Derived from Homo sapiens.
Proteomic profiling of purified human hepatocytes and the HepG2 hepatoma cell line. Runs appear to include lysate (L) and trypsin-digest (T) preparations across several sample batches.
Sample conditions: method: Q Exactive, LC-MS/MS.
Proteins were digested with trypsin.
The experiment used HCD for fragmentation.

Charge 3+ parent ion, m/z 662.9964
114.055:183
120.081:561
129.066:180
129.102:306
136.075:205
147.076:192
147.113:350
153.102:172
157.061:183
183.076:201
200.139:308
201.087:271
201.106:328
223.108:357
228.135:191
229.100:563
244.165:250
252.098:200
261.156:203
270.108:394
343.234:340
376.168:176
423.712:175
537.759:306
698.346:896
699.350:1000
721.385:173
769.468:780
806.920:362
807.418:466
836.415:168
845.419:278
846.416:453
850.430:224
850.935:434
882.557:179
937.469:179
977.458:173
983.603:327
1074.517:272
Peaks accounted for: 147.113 y1 +K, 261.156 y2 +N, 769.468 y7, 882.557 y8 +I, 983.603 y9 +T, 721.385 y13^2, 806.920 y15^2 +GN, 850.430 y16^2 +S, 937.469 y18^2 +SS, 114.055 b1 +[Acetyl]-A, 201.087 b2 +S, 129.102 y1-H2O, 183.076 b2-H2O, 270.108 b3-H2O, 807.418 y15^2 M+1, 850.935 y16^2 M+1
Match: [Acetyl]-ASSSGNDDDLTIPRAAINK
Probability correct: 0.99
Could also be: none found
PTMs: acetylation on the N-terminus | Formula: C81H135N25O33 | Calculated monoisotopic mass: 1985.9654 Da | Precursor error: +1.0 ppm | Matched intensity: 39% | Backbone bonds with an ion: 10 of 18 | Protein match: Protein Dr1 (DR1, Q01658) | Organism: Homo sapiens